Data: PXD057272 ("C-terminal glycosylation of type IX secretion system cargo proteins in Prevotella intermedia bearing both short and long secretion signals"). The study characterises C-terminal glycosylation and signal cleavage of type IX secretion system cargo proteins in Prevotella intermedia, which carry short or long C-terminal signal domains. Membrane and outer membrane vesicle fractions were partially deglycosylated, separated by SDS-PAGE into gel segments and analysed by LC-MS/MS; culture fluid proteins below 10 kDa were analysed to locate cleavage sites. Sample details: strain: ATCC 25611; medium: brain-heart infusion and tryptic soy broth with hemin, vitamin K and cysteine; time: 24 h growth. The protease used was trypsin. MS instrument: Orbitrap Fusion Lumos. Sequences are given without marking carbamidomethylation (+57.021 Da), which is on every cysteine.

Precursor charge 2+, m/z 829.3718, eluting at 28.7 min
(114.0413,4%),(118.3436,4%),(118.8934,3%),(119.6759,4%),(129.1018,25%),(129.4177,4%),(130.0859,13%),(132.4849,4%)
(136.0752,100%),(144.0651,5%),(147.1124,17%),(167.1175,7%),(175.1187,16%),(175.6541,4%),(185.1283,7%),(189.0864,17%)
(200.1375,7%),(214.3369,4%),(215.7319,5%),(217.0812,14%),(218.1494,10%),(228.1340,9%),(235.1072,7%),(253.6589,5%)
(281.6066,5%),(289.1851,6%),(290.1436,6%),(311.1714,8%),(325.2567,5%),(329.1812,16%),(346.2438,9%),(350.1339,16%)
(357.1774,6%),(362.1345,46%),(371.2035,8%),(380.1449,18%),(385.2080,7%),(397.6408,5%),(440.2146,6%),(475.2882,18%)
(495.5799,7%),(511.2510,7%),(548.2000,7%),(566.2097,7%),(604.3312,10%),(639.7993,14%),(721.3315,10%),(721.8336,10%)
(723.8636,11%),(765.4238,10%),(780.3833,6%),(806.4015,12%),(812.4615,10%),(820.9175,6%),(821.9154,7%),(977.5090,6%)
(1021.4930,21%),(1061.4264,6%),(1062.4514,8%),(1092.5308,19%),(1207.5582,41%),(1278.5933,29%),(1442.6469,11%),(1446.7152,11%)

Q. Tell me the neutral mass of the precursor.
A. By the relation M = (m/z − 1.00728) × 2, M is 1656.729 Da.

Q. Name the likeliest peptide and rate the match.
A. DTYADASQW[+15.9949]EEKAK
Certainty: probable, 90%

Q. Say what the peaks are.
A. 147.1124 (y1), 218.1494 (y2), 346.2438 (y3), 475.2882 (y4), 604.3312 (y5), 806.4015 (y6), 1021.4930 (y8), 511.2510 (y8++), 1092.5308 (y9), 1207.5582 (y10), 1278.5933 (y11), 639.7993 (y11++), 721.3315 (y12++), 217.0812 (b2), 380.1449 (b3), 566.2097 (b5), 129.1018 (y1-H2O), 130.0859 (y1-NH3), 200.1375 (y2-H2O), 362.1345 (b3-H2O), 548.2000 (b5-H2O), 189.0864 (a2), 235.1072 (internal YA), 311.1714 (internal EKA-H2O), 329.1812 (internal EKA), 350.1339 (internal YAD), 136.0752 (immonium Y), 721.8336 (y12++ 13C)

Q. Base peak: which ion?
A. m/z 136.0752, ion immonium Y, the immonium ion of tyrosine.

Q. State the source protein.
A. Phosphoenolpyruvate carboxykinase (ATP) (pckA, A0A2D3L7E1), residues 495 to 508.